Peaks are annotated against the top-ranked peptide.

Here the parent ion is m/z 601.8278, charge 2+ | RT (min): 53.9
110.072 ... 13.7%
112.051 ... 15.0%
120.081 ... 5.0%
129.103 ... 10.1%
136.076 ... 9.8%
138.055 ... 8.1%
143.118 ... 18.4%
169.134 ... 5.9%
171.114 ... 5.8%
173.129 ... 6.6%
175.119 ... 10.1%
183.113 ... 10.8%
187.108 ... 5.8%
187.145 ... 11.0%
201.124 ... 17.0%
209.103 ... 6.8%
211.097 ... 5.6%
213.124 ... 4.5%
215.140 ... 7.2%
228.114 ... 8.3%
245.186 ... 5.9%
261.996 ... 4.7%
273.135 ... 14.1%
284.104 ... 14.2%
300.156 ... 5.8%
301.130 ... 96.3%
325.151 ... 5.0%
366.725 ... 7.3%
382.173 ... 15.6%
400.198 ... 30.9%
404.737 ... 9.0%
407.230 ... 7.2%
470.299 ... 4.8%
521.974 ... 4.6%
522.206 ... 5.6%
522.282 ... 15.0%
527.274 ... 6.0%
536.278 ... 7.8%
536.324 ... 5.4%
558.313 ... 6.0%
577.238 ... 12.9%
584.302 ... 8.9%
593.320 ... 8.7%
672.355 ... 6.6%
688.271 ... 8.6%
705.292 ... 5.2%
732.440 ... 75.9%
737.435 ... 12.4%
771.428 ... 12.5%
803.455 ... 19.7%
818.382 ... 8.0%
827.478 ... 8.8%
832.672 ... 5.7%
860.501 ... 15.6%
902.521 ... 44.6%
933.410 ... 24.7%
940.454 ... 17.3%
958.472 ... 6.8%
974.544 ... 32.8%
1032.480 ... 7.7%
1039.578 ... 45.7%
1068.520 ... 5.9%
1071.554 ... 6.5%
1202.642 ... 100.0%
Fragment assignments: 245.186 y2 +LL, 803.455 y7, 902.521 y8 +V, 1039.578 y9 +H, 301.130 b2 +YH, 400.198 b3 +V, 958.472 b8, 1071.554 b9 +L, 536.278 b9^2+, 940.454 b8-18, 527.274 b9-18^2+, 273.135 a2, 1202.642 p, 300.156 int. VAE, 110.072 Imm-H, 136.076 Imm-Y
Assignment: YHVAEKETLL
How sure: fairly high
Other candidates: none close
Modified residues: none
Elemental formula: C55H87N13O17
Calculated mass: 1201.6343 Da
Explained intensity: 45%
Cleavages seen: 5 of 9
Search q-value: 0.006
Protein match: Vacuolar fusion protein MON1 homolog B (MON1B, Q7L1V2)
Residues: 470-479

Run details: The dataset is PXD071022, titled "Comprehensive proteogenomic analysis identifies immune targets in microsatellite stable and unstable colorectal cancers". The sample under study is from Homo sapiens. Conditions of this sample: material: primary tumor tissue (colon); clinical group: colorectal adenocarcinoma; extract: HLA class I peptides (W6/32 immunoprecipitation). The peptides were measured without protease digestion. The instrument used was Orbitrap Ascend.